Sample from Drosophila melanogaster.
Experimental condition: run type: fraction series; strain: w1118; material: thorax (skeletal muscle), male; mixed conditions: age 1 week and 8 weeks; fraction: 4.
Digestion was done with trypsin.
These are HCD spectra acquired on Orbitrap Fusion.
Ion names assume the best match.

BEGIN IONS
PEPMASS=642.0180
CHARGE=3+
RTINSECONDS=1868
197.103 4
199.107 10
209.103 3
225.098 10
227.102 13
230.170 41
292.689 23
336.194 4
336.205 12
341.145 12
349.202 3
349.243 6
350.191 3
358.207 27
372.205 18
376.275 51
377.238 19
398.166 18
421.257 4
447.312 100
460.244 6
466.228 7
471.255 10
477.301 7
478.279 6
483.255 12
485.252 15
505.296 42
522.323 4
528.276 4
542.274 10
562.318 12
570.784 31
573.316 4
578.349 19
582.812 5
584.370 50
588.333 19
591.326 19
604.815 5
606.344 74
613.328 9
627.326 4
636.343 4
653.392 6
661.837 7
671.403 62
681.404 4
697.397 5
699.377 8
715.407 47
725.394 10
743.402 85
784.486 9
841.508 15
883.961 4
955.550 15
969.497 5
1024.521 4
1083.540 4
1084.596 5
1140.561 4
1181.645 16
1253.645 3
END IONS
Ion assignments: 376.275 is y(1) +K(tmt), 447.312 is y(2) +A, 584.370 is y(3) +H, 292.689 is y(3)++, 671.403 is y(4) +S, 336.205 is y(4)++, 784.486 is y(5) +L, 841.508 is y(6) +G, 421.257 is y(6)++, 955.550 is y(7) +N, 478.279 is y(7)++, 1084.596 is y(8) +E, 1181.645 is y(9) +P, 591.326 is y(9)++, 377.238 is b(1) +(tmt)-F, 505.296 is b(2) +Q, 606.344 is b(3) +T, 743.402 is b(4) +H, 372.205 is b(4)++, 969.497 is b(6) +PE, 485.252 is b(6)++, 1083.540 is b(7) +N, 542.274 is b(7)++, 1140.561 is b(8) +G, 570.784 is b(8)++, 1253.645 is b(9) +L, 627.326 is b(9)++, 653.392 is y(4)-H2O, 582.812 is y(9)-NH3++, 588.333 is b(3)-H2O, 725.394 is b(4)-H2O, 661.837 is b(10)-H2O++, 349.243 is a(1), 477.301 is a(2), 578.349 is a(3), 715.407 is a(4), 636.343 is p-NH3+++, 197.103 is int(SH-CO), 199.107 is int(PE-CO), 209.103 is int(HA), 225.098 is int(SH), 227.102 is int(PE), 341.145 is int(PEN), 398.166 is int(PENG), 230.170 is tag ion
Putative peptide: (tmt)-FQTHPENGLSHAK(tmt), 99%
PTMs: a TMT 6/10/11-plex tag on the N-terminus and a TMT 6/10/11-plex tag on K13 | Theoretical neutral mass: 1923.0368 Da